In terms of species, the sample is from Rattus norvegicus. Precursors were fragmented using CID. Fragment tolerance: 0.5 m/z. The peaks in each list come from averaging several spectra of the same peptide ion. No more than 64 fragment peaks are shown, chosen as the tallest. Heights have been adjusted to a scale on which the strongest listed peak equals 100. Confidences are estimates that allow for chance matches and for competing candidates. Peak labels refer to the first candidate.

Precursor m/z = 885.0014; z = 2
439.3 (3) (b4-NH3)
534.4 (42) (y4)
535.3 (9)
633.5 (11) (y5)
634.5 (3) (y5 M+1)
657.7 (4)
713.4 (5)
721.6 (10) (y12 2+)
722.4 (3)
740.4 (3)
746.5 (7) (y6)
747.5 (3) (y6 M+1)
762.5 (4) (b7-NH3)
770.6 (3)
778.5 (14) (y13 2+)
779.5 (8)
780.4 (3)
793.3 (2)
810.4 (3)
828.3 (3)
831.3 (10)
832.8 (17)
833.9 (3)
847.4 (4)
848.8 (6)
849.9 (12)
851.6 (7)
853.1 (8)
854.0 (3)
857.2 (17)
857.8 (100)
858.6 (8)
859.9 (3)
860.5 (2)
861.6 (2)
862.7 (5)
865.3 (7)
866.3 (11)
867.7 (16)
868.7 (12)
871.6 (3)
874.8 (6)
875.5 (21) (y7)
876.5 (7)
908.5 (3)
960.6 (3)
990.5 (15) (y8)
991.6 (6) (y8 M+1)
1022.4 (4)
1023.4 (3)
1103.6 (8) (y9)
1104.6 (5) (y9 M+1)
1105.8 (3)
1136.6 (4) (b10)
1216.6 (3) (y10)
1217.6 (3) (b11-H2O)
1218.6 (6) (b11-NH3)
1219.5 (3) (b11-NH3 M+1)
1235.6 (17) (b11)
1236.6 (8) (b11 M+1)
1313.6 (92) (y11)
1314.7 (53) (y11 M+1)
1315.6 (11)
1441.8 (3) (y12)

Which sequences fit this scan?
{"NVNKPLLDEIVPVYR": "99%"}

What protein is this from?
Golgi resident protein GCP60 (Acbd3, Q7TNY6), residues 468 to 482.

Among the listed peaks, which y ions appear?
y4, y5, y6, y7, y8, y9, y10, y11, y12 and y13.

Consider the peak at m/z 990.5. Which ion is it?
The annotation at m/z 990.5 is y8, which stands for the last 8 residues (DEIVPVYR), charge 1+.

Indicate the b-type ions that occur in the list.
b10 and b11.